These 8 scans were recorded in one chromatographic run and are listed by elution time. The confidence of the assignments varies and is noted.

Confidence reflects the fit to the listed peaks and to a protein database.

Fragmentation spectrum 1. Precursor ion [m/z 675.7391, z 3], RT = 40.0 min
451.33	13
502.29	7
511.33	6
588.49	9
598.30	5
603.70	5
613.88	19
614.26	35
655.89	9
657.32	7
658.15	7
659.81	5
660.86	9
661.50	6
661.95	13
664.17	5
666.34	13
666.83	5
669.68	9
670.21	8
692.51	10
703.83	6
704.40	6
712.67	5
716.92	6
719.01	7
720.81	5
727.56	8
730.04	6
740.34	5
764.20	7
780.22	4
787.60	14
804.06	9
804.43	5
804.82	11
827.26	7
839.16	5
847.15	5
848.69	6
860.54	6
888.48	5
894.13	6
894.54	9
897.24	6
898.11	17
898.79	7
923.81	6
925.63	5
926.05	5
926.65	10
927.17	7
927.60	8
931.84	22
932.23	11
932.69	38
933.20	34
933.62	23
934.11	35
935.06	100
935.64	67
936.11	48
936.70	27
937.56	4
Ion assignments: 451.33 y1 +K(+304.21), 588.49 y2 +H, 804.06 y11++, 787.60 b11++, 669.68 parent-H2O+++
Putative IDs:
  (+304.21)-LQTSLRPAHQHK(+304.21) at M+1 [low]

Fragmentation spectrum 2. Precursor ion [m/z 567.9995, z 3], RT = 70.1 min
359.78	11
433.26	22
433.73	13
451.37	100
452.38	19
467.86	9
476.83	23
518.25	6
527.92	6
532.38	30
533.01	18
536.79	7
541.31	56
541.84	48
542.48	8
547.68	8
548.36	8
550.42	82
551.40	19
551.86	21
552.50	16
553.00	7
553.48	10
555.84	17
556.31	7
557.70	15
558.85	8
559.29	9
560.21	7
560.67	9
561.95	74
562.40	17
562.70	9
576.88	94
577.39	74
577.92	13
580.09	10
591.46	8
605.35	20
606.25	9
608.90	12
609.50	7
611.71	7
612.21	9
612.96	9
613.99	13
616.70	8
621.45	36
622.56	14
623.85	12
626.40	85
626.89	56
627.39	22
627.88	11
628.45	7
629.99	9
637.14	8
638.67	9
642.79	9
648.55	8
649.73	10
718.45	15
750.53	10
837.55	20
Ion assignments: 451.37 y1 +K(+304.21), 550.42 y2 +V, 621.45 y3 +A, 750.53 y4 +E, 837.55 y5 +S, 605.35 b2 +(+304.21)-YH, 718.45 b3 +L, 359.78 b3++, 476.83 b5++ +FS, 541.31 b6++ +E, 576.88 b7++ +A, 626.40 b8++ +V, 577.39 a2, 433.26 b4++ or y1-H2O, 532.38 y2-H2O or b6-H2O++, 561.95 parent-H2O+++, 452.38 y1 M+1, 551.40 y2 M+1, 606.25 b2 M+1, 622.56 y3 M+1
Putative IDs:
  (+304.21)-YHLFSEAVK(+304.21) [very high]
Mods: a TMTpro tag on the N-terminus and a TMTpro tag on K9; Molecular formula: C68[13C]14H126N14[15N]4O20; Matched intensity: 60%; Bonds covered: 7 of 8

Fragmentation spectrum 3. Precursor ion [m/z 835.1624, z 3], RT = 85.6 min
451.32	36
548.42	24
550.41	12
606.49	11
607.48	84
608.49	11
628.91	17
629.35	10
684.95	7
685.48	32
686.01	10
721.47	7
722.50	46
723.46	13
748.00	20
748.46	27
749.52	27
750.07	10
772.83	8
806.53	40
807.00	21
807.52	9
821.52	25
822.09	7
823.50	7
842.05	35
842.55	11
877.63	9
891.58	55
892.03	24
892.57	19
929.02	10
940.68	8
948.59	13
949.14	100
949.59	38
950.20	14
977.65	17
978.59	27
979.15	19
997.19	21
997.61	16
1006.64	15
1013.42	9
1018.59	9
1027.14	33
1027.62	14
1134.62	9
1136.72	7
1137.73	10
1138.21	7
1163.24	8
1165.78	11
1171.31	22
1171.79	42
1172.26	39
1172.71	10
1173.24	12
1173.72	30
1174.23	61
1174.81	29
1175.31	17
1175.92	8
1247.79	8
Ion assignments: 451.32 y1 +K(+304.21), 550.41 y2 +V, 607.48 y3 +G, 722.50 y4 +N(+0.98), 821.52 y5 +V, 1006.64 y7 +NA, 1134.62 y8 +Q, 1247.79 y9 +I, 628.91 b5++, 685.48 b6++ +I, 806.53 b8++ +QN, 842.05 b9++ +A, 891.58 b10++ +V, 949.14 b11++ +N(+0.98), 977.65 b12++ +G, 1027.14 b13++ +V, 608.49 y3 M+1, 723.46 y4 M+1
Putative IDs:
  (+304.21)-YLNK(+304.21)EIQNAVN(+0.98)GVK(+304.21) [very high]
Mods: a TMTpro tag on the N-terminus, a TMTpro tag on K4, deamidation on N11 and a TMTpro tag on K14; Molecular formula: C94[13C]21H190N22[15N]6O32; Matched intensity: 43%; Bonds covered: 9 of 13

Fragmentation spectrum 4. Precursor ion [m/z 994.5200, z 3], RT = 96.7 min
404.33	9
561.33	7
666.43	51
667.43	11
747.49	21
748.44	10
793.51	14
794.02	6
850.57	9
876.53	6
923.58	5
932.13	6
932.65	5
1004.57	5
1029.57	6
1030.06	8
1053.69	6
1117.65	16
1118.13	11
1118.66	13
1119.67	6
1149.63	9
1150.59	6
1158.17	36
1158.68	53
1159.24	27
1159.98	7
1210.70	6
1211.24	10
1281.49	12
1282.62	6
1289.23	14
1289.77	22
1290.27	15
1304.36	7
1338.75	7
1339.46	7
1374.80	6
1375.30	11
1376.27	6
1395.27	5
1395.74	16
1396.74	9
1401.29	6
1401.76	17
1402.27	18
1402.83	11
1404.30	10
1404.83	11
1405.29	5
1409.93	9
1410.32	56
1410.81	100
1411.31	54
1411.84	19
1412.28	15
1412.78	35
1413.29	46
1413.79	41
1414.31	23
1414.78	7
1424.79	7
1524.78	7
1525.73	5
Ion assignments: 561.33 y4, 747.49 y5 +W, 876.53 y6 +E, 1004.57 y7 +Q, 1395.74 y10 +NYN, 1524.78 y11 +E, 1029.57 y13++ +TK(+304.21), 1158.17 y16++ +GSI, 1289.23 y18++ +FD, 404.33 b1 +(+304.21)-V, 666.43 b3 +FD, 923.58 b6 +GSI, 793.51 b9++ +TK(+304.21)E, 850.57 b10++ +N, 932.13 b11++ +Y, 1117.65 b14++ +NQE, 1210.70 b15++ +W, 667.43 b3 M+1, 748.44 y5 M+1, 1396.74 y10 M+1, 1525.73 y11 M+1
Putative IDs:
  (+304.21)-VFDGSITK(+304.21)ENYNQEWWSLR at M+1 [moderate]
  (+304.21)-VFDGSITK(+304.21)EN(+0.98)YNQEWWSLR [very low]
  (+304.21)-VFDGSITK(+304.21)ENYN(+0.98)QEWWSLR [very low]

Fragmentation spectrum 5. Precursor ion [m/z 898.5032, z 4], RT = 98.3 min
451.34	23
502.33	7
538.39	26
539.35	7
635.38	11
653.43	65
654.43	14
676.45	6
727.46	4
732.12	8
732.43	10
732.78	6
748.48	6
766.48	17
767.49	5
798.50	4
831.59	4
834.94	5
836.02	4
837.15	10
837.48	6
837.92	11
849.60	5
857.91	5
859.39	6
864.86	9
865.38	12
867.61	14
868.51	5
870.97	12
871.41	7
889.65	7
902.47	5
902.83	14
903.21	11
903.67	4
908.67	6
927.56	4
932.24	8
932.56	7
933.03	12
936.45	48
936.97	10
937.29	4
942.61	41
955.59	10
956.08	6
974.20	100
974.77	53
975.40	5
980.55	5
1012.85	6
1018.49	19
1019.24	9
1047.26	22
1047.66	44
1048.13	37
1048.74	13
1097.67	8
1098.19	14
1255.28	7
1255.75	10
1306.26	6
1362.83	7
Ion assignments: 451.34 y1 +K(+304.21), 538.39 y2 +S, 653.43 y3 +D, 766.48 y4 +L, 867.61 y5 +T, 980.55 y6 +L, 727.46 b7++, 956.08 b11++, 1098.19 b14++ +GQV, 1255.75 b17++ +SEV, 1306.26 b18++ +T, 1362.83 b19++ +L, 635.38 y3-H2O, 849.60 y5-H2O, 902.47 b5-H2O, 539.35 y2 M+1, 654.43 y3 M+1, 767.49 y4 M+1, 868.51 y5 M+1
Putative IDs:
  (+304.21)-LC(+57.02)DLNK(+304.21)TSQIQ(+0.98)GQVSEVTLTLDSK(+304.21) [very low]
  (+304.21)-LC(+57.02)DLNK(+304.21)TSQIQGQ(+0.98)VSEVTLTLDSK(+304.21) [very low]
  (+304.21)-LC(+57.02)DLNK(+304.21)TSQIQGQVSEVTLTLDSK(+304.21) at M+1 [very low]
  (+304.21)-LC(+57.02)DLNK(+304.21)TSQ(+0.98)IQGQVSEVTLTLDSK(+304.21) [very low]

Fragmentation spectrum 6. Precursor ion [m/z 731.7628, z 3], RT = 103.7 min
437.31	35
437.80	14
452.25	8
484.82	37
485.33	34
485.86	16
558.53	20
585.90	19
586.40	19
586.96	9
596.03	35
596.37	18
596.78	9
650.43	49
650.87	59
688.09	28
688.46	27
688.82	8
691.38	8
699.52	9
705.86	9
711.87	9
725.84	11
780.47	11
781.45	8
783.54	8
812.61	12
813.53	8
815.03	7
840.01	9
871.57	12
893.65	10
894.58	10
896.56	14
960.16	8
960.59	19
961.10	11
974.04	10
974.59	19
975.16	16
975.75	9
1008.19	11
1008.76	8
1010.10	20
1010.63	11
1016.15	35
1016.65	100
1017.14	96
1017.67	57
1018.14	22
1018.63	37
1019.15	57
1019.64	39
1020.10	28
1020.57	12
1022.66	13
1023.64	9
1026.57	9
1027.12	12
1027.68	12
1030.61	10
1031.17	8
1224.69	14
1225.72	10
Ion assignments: 699.52 y6, 812.61 y7 +L, 484.82 y8++ +R, 585.90 y10++ +SD, 650.87 y11++ +E, 815.03 y14++ +SQ(+0.98)I, 871.57 y15++ +L, 452.25 b1 +(+304.21)-F, 691.38 b9++, 783.54 b11++ +LA, 840.01 b12++ +L, 896.56 b13++ +L, 960.59 b14++ +Q, 1010.10 b15++ +V, 725.84 parent-H2O+++, 813.53 y7 M+1
Putative IDs:
  (+304.21)-FLSQ(+0.98)IESDRLALLQVR [moderate]

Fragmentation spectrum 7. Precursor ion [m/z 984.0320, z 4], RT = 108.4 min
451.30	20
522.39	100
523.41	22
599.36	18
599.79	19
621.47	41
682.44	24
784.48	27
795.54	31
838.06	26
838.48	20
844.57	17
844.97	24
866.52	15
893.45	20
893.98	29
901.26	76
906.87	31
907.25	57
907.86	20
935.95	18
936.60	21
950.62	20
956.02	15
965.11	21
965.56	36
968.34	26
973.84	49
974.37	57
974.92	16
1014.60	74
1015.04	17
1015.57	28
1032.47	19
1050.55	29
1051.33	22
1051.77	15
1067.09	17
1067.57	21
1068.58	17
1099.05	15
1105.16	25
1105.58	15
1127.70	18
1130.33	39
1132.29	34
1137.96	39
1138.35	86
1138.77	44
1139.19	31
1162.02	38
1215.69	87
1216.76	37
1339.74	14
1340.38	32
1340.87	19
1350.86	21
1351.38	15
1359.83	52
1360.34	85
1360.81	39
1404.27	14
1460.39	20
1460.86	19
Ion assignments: 451.30 y1 +K(+304.21), 522.39 y2 +A, 621.47 y3 +V, 784.48 y4 +Y, 1014.60 y6 +N(+0.98)D, 1127.70 y7 +I, 844.57 y9++ +K(+304.21)Q, 901.26 y10++ +L, 936.60 y11++ +A, 965.11 y12++ +G, 1130.33 y16++, 1359.83 y20++, 907.25 y20+++, 682.44 b3 +(+304.21)-TLY, 795.54 b4 +L, 866.52 b5 +A, 1215.69 b8 +DSF, 1067.09 b18++, 1339.74 b20++ +LK(+304.21), 1460.39 b22++ +QI, 1350.86 y20-H2O++, 1050.55 b7-H2O, 523.41 y2 M+1, 1216.76 b8 M+1
Putative IDs:
  (+304.21)-TLYLADSFPTNFGDSAGALK(+304.21)QIN(+0.98)DYVAK(+304.21) [high]
  (+304.21)-TLYLADSFPTNFGDSAGALK(+304.21)Q(+0.98)INDYVAK(+304.21) [very low]
The fragments leave the site open.
Mods: a TMTpro tag on the N-terminus, a TMTpro tag on K20, deamidation on N23 and a TMTpro tag on K28; Molecular formula: C161[13C]21H281N35[15N]6O54; Matched intensity: 44%; Bonds covered: 16 of 27

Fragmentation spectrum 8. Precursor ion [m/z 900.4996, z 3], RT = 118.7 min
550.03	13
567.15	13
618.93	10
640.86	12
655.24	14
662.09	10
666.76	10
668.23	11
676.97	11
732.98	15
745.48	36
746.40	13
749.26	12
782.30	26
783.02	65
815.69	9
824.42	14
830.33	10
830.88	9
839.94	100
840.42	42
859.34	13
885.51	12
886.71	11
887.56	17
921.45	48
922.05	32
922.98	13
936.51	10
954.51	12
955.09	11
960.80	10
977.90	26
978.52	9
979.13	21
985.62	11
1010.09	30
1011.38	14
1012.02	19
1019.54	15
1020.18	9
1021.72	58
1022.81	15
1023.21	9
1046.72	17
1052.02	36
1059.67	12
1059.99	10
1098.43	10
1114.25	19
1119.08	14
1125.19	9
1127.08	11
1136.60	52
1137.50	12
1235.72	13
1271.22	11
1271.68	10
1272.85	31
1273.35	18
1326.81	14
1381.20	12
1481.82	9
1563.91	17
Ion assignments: 745.48 y3 +FFK(+304.21), 1021.72 y5 +YI, 1136.60 y6 +N(+0.98), 1235.72 y7 +V, 1019.54 y14++, 640.86 b8++, 732.98 b10++ +AL, 1563.91 b11 +V, 839.94 b12++ +N(+0.98), 921.45 b13++ +Y, 977.90 b14++ +I, 1052.02 b15++ +F, 746.40 y3 M+1, 1022.81 y5 M+1, 1137.50 y6 M+1
Putative IDs:
  (+304.21)-ELDRDTVFALVN(+0.98)YIFFK(+304.21) [very high]
Mods: a TMTpro tag on the N-terminus, deamidation on N12 and a TMTpro tag on K17; Molecular formula: C116[13C]14H197N23[15N]4O34; Matched intensity: 38%; Bonds covered: 8 of 16

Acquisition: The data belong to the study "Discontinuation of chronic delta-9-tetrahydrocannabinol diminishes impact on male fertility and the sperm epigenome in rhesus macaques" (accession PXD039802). The analysed material came from Macaca mulatta. Enzyme: trypsin. Recorded on Orbitrap Fusion. Fragment tolerance: 0.5 m/z.